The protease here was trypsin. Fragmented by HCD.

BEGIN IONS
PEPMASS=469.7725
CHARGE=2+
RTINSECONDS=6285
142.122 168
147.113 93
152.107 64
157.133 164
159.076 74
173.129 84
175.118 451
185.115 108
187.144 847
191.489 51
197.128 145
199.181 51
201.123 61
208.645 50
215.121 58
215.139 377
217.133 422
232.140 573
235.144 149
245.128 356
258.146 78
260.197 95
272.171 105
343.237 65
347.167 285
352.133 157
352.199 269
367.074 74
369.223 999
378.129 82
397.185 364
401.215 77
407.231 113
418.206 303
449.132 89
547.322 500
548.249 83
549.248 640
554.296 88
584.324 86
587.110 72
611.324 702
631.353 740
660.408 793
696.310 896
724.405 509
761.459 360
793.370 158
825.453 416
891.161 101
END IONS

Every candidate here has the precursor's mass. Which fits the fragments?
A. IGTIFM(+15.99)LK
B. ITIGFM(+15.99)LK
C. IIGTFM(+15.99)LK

Which one? B, ITIGFM(+15.99)LK.

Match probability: 99%
Marked peaks:
  187.144 a2
  660.408 y6-CH4SO
  611.324 y5
  724.405 y6
  547.322 y5-CH4SO
  825.453 y7
  215.139 b2
  761.459 y7-CH4SO
  352.133 internal-GFM(+15.99)
  197.128 b2-H2O
  407.231 y3
  260.197 y2
  147.113 y1
  554.296 y4